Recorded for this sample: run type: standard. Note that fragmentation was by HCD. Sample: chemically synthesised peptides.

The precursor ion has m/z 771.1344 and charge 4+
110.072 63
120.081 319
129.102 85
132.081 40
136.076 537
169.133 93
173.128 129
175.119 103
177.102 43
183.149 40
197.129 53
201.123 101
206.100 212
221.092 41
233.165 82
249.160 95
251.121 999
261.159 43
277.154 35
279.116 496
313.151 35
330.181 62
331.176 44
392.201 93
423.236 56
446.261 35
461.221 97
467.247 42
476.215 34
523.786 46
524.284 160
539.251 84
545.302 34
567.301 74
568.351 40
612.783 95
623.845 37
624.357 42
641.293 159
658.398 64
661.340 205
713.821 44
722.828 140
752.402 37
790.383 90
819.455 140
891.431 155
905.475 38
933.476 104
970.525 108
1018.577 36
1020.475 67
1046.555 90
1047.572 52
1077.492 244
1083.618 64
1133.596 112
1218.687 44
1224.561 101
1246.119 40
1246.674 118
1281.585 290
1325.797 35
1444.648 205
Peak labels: {"y1 +R": 175.119, "y3 +TF": 423.236, "y4 +T": 524.284, "y5 +H": 661.340, "y5++": 331.176, "y6 +E": 790.383, "y7 +T": 891.431, "y8 +E": 1020.475, "y9 +G": 1077.492, "y9++": 539.251, "y10 +F": 1224.561, "y10++": 612.783, "y11 +G": 1281.585, "y11++": 641.293, "y12 +Y": 1444.648, "y12++": 722.828, "b2 +MF": 279.116, "b3 +L": 392.201, "y12-H2O++": 713.821, "b4-H2O": 461.221, "a2": 251.121, "internal-LS-CO": 173.128, "internal-LS": 201.123, "internal-YG": 221.092, "internal-FL-CO": 233.165, "internal-YI-CO": 249.160, "internal-FL": 261.159, "internal-YI": 277.154, "internal-PSQ": 313.151, "internal-PSQY": 476.215, "imm(H)": 110.072, "imm(F)": 120.081, "imm(Y)": 136.076}
Best match: MFLSISTRLPSQYIYGFGETEHTTFR, 0.99
Modifications: none; Molecular formula: C141H209N35O41S; Calculated mass: 3080.5066 Da; Explained intensity: 73%; Bonds covered: 13 of 25